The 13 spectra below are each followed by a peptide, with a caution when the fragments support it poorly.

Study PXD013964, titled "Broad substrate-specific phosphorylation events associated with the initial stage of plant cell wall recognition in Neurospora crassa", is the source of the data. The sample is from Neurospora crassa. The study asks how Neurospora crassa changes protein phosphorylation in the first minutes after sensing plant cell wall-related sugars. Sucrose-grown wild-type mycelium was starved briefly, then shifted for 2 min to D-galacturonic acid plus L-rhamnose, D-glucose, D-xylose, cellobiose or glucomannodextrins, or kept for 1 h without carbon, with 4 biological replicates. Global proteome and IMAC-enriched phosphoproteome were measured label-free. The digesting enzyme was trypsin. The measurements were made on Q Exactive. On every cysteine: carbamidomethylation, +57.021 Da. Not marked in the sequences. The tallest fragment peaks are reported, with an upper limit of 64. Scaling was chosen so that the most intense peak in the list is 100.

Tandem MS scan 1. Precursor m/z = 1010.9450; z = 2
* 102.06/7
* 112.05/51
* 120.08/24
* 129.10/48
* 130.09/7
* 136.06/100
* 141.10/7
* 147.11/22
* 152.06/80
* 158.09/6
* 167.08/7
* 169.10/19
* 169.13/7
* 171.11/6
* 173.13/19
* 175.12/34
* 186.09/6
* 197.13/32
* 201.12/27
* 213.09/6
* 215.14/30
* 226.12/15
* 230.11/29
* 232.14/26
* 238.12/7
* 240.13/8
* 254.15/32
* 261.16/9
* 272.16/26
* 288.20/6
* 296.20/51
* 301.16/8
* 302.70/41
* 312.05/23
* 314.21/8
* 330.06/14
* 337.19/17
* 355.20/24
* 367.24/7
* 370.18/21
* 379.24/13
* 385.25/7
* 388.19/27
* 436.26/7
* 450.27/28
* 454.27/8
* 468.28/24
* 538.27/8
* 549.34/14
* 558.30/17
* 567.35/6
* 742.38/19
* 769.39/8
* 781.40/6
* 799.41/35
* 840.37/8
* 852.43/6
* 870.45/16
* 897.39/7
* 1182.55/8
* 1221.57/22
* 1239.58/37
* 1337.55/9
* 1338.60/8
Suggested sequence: LTVAT(+79.97)VGGGSEAGPSGLSS(+79.97)GR at M+1
Probability: 0.45
Not ruled out: LTVATVGGGS(+79.97)EAGPSGLSS(+79.97)GR at M+1 (0.45)
The fragments leave the site open.
Neutral mass: 2019.875 Da (M+1 peak)
Annotation under the best match: y1 = 175.12; y2 = 232.14; y8 = 840.37; y9 = 897.39; b2 = 215.14; b3 = 314.21; b4 = 385.25; y1-NH3 = 158.09; y3-H3PO4 = 301.16; y4-H3PO4 = 388.19; y6-H3PO4 = 558.30; y8-H3PO4 = 742.38; y9-H3PO4 = 799.41; y10-H3PO4 = 870.45; y15-H2O = 1337.55; b2-H2O = 197.13; b3-H2O = 296.20; b4-H2O = 367.24; b5-H3PO4 = 468.28; b6-H3PO4 = 567.35; AGP internal = 226.12; TVA internal = 272.16; PSGL internal = 355.20; imm(E) = 102.06

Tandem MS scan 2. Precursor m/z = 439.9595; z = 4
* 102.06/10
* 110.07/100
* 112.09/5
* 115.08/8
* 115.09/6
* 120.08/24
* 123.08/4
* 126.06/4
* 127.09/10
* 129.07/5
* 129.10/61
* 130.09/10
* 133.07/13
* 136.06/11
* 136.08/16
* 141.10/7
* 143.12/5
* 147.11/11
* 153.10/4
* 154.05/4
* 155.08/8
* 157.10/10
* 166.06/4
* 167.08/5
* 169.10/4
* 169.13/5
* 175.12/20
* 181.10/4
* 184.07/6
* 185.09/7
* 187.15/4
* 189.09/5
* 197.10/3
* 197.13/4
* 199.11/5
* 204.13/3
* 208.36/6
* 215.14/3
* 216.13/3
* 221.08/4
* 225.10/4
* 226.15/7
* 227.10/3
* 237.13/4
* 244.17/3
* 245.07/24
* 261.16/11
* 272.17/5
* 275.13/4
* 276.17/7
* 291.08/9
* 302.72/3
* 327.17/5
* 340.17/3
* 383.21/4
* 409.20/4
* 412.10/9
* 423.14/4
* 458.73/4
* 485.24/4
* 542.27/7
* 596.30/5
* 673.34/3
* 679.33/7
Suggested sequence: SPKGPESPRS(+79.97)PASHGGK at M+1
Probability: 0.45
Not ruled out: SPKGPES(+79.97)PRSPASHGGK at M+1 (0.40)
The fragments leave the site open.
Neutral mass: 1755.809 Da (M+1 peak)
Annotation under the best match: y1 = 147.11; y2 = 204.13; y3 = 261.16; y5 = 485.24; y7^2 = 327.17; b2 = 185.09; b3^2 = 157.10; b6 = 596.30; y1-H2O = 129.10; y1-NH3 = 130.09; y14-H3PO4^2 = 673.34; b2-H2O = 167.08; imm(E) = 102.06; imm(H) = 110.07; imm(R-NH3) = 112.09

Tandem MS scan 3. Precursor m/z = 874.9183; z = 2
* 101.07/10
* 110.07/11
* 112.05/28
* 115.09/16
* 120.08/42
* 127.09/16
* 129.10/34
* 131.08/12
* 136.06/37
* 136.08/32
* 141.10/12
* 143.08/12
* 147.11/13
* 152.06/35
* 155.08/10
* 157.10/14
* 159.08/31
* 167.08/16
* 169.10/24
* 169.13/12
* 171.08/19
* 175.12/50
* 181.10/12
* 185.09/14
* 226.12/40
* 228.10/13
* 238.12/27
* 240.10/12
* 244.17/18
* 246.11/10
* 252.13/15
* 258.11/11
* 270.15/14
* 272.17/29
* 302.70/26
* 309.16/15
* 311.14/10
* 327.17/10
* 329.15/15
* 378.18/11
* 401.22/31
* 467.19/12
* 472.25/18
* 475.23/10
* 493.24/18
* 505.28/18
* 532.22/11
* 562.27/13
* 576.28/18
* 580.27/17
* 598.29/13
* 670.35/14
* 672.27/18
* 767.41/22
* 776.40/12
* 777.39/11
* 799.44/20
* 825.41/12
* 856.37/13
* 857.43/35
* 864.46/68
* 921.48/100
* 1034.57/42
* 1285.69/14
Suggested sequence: SASTS(+79.97)SILGPPPTAPER at M+1
Probability: 0.40
Not ruled out: SASTSS(+79.97)ILGPPPTAPER at M+1 (0.35); SAST(+79.97)SSILGPPPTAPER at M+1 (0.20)
The fragments leave the site open.
Neutral mass: 1747.822 Da (M+1 peak)
Annotation under the best match: y1 = 175.12; y3 = 401.22; y4 = 472.25; y6 = 670.35; y7 = 767.41; y8 = 864.46; y9 = 921.48; y10 = 1034.57; b2 = 159.08; b3 = 246.11; b3-H2O = 228.10; b4-H2O = 329.15; a2 = 131.08; GPP internal = 252.13; PTA internal = 270.15

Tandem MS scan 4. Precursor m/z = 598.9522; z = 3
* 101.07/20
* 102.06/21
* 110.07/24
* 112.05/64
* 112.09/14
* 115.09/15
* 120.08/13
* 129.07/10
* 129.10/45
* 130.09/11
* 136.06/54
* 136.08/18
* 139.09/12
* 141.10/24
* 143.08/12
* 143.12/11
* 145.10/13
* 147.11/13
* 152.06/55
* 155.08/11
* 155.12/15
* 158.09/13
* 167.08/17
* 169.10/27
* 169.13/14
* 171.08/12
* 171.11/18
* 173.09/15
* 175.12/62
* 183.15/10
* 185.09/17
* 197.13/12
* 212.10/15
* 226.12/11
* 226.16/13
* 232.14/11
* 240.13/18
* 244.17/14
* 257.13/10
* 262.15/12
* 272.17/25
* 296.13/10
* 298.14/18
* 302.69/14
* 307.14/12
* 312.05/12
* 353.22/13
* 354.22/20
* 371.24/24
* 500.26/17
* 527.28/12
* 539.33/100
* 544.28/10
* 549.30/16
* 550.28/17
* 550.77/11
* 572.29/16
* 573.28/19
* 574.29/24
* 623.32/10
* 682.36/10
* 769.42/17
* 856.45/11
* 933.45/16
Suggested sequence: VAS(+79.97)IASGSNASTEPAPVR at M+1
Probability: 0.35
Not ruled out: VASIASGS(+79.97)NASTEPAPVR at M+1 (0.25); VASIAS(+79.97)GSNASTEPAPVR at M+1 (0.20); VASIASGSNAS(+79.97)TEPAPVR at M+1 (0.05)
The fragments leave the site open.
Neutral mass: 1793.835 Da (M+1 peak)
Annotation under the best match: y1 = 175.12; y3 = 371.24; y5 = 539.33; y7 = 769.42; y8 = 856.45; b2 = 171.11; y1-NH3 = 158.09; y3-NH3 = 354.22; b3-H3PO4 = 240.13; b4-H3PO4 = 353.22; a2 = 143.12; EPA internal = 298.14; imm(E) = 102.06; imm(R-NH3) = 112.09

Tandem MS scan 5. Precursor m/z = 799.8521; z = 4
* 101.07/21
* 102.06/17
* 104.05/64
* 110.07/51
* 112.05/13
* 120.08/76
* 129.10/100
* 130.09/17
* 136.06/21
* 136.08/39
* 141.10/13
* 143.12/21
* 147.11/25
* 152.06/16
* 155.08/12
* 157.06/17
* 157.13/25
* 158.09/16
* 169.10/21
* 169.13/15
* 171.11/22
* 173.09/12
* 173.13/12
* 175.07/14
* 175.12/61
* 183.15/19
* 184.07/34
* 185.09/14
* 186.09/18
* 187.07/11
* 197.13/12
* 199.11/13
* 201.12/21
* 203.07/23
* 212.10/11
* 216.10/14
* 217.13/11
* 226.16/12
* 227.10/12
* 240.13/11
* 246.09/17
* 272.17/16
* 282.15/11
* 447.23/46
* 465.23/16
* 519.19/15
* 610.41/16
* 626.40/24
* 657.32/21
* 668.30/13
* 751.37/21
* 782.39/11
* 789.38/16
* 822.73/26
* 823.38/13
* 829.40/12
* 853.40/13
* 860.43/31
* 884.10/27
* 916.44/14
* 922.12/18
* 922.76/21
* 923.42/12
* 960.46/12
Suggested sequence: SDMNALT(+79.97)NHRISN(+0.98)GYQPSAERNPDGQSR
Probability: 0.35
Not ruled out: SDMNALT(+79.97)N(+0.98)HRISNGYQPSAERNPDGQSR (0.10)
Neutral mass: 3195.379 Da
Annotation under the best match: y1 = 175.12; y4 = 447.23; y8^2 = 465.23; y12^2 = 657.32; b2 = 203.07; b5 = 519.19; y1-NH3 = 158.09; y17-H2O^2 = 923.42; a2 = 175.07; imm(Q) = 101.07; imm(E) = 102.06; imm(M) = 104.05; imm(H) = 110.07; imm(Y) = 136.08

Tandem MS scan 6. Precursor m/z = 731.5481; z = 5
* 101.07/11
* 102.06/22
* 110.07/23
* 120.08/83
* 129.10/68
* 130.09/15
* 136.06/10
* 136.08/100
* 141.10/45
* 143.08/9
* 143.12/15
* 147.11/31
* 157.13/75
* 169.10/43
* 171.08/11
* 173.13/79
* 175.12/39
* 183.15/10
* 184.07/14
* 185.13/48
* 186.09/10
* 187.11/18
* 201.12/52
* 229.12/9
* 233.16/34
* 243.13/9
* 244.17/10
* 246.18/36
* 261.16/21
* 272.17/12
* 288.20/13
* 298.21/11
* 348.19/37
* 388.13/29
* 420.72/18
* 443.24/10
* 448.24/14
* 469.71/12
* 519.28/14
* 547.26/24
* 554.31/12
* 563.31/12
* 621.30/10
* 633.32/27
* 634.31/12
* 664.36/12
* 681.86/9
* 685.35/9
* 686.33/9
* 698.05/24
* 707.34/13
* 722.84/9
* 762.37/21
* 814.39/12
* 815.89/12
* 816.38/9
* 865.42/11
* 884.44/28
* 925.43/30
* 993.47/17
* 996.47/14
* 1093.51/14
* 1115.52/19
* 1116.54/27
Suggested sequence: AILEEKKS(+79.97)FDASAAN(+0.98)VRPFSESTPAYENASDVK at M+1
Probability: 0.45
Not ruled out: AILEEKKS(+79.97)FDASAANVRPFSESTPAYENASDVK at M+2 (0.30); AILEEKKSFDAS(+79.97)AANVRPFSESTPAYENASDVK at M+2 (0.05)
Neutral mass: 3652.704 Da (M+1 peak)
Annotation under the best match: y1 = 147.11; y2 = 246.18; y4 = 448.24; y5 = 519.28; y6 = 633.32; y7 = 762.37; y8 = 925.43; y9 = 996.47; y10^2 = 547.26; b2 = 185.13; b3 = 298.21; b10^2 = 621.30; y1-H2O = 129.10; y1-NH3 = 130.09; a2 = 157.13; imm(E) = 102.06; imm(F) = 120.08; imm(Y) = 136.08

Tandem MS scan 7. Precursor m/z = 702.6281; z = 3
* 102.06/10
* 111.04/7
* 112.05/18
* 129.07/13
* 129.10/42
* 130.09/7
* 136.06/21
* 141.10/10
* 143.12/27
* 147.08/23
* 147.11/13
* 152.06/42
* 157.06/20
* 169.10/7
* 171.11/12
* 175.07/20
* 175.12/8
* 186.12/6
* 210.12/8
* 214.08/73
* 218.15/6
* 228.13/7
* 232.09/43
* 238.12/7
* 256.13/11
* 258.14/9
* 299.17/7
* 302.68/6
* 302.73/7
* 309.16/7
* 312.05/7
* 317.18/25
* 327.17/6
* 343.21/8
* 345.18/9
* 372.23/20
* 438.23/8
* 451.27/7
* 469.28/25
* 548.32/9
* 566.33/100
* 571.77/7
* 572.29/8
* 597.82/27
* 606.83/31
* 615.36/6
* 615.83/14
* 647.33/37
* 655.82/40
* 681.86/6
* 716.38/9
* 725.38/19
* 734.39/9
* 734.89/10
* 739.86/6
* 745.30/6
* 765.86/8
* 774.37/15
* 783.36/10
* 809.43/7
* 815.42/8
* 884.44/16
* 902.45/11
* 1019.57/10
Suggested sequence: SSGLSS(+79.97)VPASRPS(+79.97)S(+79.97)PPPGAK
Probability: 0.45
Not ruled out: SSGLSS(+79.97)VPAS(+79.97)RPSS(+79.97)PPPGAK (0.30); SSGLSS(+79.97)VPAS(+79.97)RPS(+79.97)SPPPGAK (0.10); SSGLS(+79.97)SVPASRPS(+79.97)S(+79.97)PPPGAK (0.05)
The fragments leave the site open.
Neutral mass: 2104.862 Da
Annotation under the best match: y1 = 147.11; y2 = 218.15; y4 = 372.23; y5 = 469.28; y6 = 566.33; b2 = 175.07; b3 = 232.09; b4 = 345.18; y1-H2O = 129.10; y1-NH3 = 130.09; y3-NH3 = 258.14; y11-H3PO4^2 = 571.77; y13-H3PO4^2 = 655.82; b2-H2O = 157.06; b3-H2O = 214.08; b4-H2O = 327.17; a2 = 147.08; a4 = 317.18; GA internal = 129.07; PA-CO internal = 141.10; GL-CO internal = 143.12; PA internal = 169.10; GL internal = 171.11; PAS-H2O internal = 238.12; PAS internal = 256.13

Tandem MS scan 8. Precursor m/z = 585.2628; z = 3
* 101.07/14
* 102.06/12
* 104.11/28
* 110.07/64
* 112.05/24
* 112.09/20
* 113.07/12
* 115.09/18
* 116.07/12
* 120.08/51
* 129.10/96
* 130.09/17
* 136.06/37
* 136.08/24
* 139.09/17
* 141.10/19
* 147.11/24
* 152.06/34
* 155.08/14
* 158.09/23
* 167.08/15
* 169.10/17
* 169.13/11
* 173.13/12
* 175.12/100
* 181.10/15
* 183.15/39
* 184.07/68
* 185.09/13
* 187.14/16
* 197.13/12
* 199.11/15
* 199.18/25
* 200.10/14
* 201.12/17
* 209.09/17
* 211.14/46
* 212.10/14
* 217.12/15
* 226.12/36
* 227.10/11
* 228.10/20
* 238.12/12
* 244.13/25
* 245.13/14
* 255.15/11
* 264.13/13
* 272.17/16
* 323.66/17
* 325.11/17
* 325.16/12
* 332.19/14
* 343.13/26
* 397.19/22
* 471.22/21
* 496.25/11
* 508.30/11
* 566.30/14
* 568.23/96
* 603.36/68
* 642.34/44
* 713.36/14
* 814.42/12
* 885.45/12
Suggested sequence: QPS(+79.97)FFGGHTAPNAANR at M+2
Probability: 0.60
Not ruled out: none
Neutral mass: 1752.767 Da (M+2 peak)
Annotation: y1 = 175.12; y6 = 642.34; y8 = 814.42; b2 = 226.12; y1-NH3 = 158.09; b2-NH3 = 209.09; b9-H3PO4^2 = 471.22; a1 = 101.07; imm(H) = 110.07; imm(R-NH3) = 112.09; imm(F) = 120.08

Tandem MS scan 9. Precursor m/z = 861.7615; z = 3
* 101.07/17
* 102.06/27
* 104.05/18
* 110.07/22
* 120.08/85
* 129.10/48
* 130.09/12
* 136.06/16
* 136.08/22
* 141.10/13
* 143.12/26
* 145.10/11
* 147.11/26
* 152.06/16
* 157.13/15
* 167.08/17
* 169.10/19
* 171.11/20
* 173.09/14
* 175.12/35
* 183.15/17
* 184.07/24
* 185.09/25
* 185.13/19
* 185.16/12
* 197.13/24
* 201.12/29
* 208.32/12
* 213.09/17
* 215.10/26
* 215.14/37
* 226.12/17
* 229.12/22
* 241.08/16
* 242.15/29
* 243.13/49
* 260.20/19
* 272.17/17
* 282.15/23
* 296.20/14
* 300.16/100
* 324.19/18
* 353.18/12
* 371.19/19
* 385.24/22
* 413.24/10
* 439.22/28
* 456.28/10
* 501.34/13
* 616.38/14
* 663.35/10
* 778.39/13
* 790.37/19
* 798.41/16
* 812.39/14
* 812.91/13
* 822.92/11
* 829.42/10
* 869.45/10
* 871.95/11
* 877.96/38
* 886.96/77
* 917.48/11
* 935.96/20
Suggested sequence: IEGIAIDPPSSSSSLLS(+79.97)SSRLGSGGK at M+1
Probability: 0.20
Not ruled out: IEGIAIDPPSSSSSLLSSSRLGS(+79.97)GGK at M+1 (0.10); IEGIAIDPPSSSSSLLSS(+79.97)SRLGSGGK at M+1 (0.10); IEGIAIDPPSSSSSLLSSS(+79.97)RLGSGGK at M+1 (0.10)
The fragments leave the site open.
Neutral mass: 2582.263 Da (M+1 peak)
Annotation under the best match: y1 = 147.11; b2 = 243.13; b3 = 300.16; b4 = 413.24; y1-H2O = 129.10; y1-NH3 = 130.09; y10-H3PO4 = 917.48; y19-H3PO4^2 = 886.96; b3-H2O = 282.15; a2 = 215.14; a4 = 385.24; GIA internal = 242.15; imm(E) = 102.06

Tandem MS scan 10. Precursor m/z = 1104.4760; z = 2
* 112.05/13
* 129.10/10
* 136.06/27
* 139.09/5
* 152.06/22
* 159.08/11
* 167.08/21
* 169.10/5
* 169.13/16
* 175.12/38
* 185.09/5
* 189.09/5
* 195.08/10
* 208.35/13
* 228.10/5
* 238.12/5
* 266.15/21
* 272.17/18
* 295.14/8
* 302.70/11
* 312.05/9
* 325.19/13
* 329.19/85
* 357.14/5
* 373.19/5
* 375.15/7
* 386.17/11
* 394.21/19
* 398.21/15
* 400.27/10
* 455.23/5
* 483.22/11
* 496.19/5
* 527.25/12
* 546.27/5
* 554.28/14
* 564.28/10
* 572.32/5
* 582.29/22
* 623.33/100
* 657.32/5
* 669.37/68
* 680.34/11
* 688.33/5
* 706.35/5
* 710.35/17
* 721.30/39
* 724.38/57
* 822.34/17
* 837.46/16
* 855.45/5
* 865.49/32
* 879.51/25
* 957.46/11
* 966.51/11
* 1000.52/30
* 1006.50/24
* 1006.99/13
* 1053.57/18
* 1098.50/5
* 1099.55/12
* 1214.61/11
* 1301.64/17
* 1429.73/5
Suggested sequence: STGAS(+79.97)PVQSDVYITPQS(+79.97)PGR at M+1
Probability: 0.95
Not ruled out: none
Neutral mass: 2206.937 Da (M+1 peak)
Annotation: y1 = 175.12; y3 = 329.19; y4 = 496.19; y6 = 721.30; y7 = 822.34; y9 = 1098.50; b2 = 189.09; y4-H3PO4 = 398.21; y6-H3PO4 = 623.33; y7-H3PO4 = 724.38; y8-H3PO4 = 837.46; y9-H3PO4 = 1000.52; y11-H3PO4 = 1214.61; y12-H3PO4 = 1301.64; y13-H3PO4 = 1429.73; b3-H2O = 228.10; b5-H3PO4 = 386.17; b6-H3PO4 = 483.22; b7-H3PO4 = 582.29; b8-H3PO4 = 710.35; TG internal = 159.08; PVQ internal = 325.19; PVQSD internal = 527.25

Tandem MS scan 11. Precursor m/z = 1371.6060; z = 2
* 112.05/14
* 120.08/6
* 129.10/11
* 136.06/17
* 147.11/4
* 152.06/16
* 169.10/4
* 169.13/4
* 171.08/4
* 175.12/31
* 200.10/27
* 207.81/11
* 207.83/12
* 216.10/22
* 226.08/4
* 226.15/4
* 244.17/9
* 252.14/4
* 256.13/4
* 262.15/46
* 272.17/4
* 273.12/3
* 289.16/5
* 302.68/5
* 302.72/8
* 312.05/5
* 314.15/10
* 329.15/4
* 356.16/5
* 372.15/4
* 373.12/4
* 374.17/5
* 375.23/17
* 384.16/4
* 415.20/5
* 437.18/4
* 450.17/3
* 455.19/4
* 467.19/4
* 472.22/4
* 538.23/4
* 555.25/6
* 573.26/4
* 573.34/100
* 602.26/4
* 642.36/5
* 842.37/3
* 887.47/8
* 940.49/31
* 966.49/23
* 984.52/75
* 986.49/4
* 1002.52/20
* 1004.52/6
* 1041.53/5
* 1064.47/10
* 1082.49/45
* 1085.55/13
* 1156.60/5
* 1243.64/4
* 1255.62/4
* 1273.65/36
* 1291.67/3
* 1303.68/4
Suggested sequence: AQNTGTSTGSFGSGSFATPGSTS(+79.97)PTLSR at M+1
Probability: 0.95
Not ruled out: none
Neutral mass: 2741.197 Da (M+1 peak)
Annotation: y1 = 175.12; y2 = 262.15; y3 = 375.23; y5 = 573.34; y10 = 1082.49; b2 = 200.10; b3 = 314.15; b4 = 415.20; b5 = 472.22; b6 = 573.26; y6-H3PO4 = 642.36; y10-H3PO4 = 984.52; y10-H2O = 1064.47; y11-H3PO4 = 1085.55; y12-H3PO4 = 1156.60; b5-NH3 = 455.19; b6-H2O = 555.25; NT internal = 216.10; TPG internal = 256.13; NTG internal = 273.12; NTGT internal = 374.17; imm(F) = 120.08

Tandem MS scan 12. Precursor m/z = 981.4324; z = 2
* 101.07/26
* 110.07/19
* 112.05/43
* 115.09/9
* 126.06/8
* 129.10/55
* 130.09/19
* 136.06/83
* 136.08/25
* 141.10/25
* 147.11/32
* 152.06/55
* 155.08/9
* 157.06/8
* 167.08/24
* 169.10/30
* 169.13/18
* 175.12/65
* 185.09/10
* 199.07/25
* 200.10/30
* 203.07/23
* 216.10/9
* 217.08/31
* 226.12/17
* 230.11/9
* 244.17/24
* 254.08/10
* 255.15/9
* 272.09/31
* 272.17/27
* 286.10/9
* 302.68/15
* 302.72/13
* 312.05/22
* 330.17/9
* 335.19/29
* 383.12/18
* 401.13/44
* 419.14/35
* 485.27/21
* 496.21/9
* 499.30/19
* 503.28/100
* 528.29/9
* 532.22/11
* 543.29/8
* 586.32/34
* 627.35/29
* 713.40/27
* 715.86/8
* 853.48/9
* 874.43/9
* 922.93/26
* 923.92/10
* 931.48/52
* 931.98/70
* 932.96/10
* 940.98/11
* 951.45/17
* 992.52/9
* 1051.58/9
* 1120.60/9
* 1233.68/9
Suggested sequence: DSSELLS(+79.97)PTGPLT(+79.97)PASTK at M+1
Probability: 0.99
Not ruled out: none
Neutral mass: 1960.850 Da (M+1 peak)
Annotation: y1 = 147.11; y3 = 335.19; y5 = 503.28; y9 = 951.45; b2 = 203.07; b4 = 419.14; b5 = 532.22; y1-H2O = 129.10; y1-NH3 = 130.09; y5-H2O = 485.27; y6-H3PO4 = 586.32; y9-H3PO4 = 853.48; y11-H3PO4 = 1051.58; y17-H3PO4^2 = 874.43; b3-H2O = 272.09; b4-H2O = 401.13; SEL internal = 330.17

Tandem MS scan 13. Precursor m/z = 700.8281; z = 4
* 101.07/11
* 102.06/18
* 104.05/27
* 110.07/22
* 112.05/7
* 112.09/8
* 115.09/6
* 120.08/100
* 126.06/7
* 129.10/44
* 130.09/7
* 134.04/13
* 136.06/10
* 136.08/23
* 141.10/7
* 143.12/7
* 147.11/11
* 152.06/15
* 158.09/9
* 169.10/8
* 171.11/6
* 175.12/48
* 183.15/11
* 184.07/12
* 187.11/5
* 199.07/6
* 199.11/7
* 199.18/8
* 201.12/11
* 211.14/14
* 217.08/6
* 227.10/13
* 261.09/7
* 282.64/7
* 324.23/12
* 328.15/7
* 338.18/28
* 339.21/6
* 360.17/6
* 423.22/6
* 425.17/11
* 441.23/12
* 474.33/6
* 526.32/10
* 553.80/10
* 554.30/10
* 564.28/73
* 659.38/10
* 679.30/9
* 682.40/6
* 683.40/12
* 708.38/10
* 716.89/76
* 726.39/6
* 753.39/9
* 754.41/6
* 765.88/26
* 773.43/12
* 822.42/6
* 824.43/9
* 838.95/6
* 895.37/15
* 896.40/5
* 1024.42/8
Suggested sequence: RLS(+79.97)VGFRPLPPDDIMESEDPEYR at M+2
Probability: 0.99
Not ruled out: none
Neutral mass: 2799.283 Da (M+2 peak)
Annotation: y1 = 175.12; y2 = 338.18; y4 = 564.28; y4^2 = 282.64; y5 = 679.30; y7 = 895.37; y8 = 1024.42; b9^2 = 553.80; b13^2 = 765.88; b14^2 = 822.42; y1-NH3 = 158.09; b3-H3PO4 = 339.21; b12-H3PO4^2 = 659.38; b13-H3PO4^2 = 716.89; b14-H3PO4^2 = 773.43; b15-H3PO4^2 = 838.95; PL-CO internal = 183.15; ES-H2O internal = 199.07; PE-CO internal = 199.11; PL internal = 211.14; ES internal = 217.08; PE internal = 227.10; ME internal = 261.09; LPPD internal = 423.22; PPDD internal = 425.17; imm(E) = 102.06; imm(M) = 104.05; imm(R-NH3) = 112.09; imm(F) = 120.08; imm(Y) = 136.08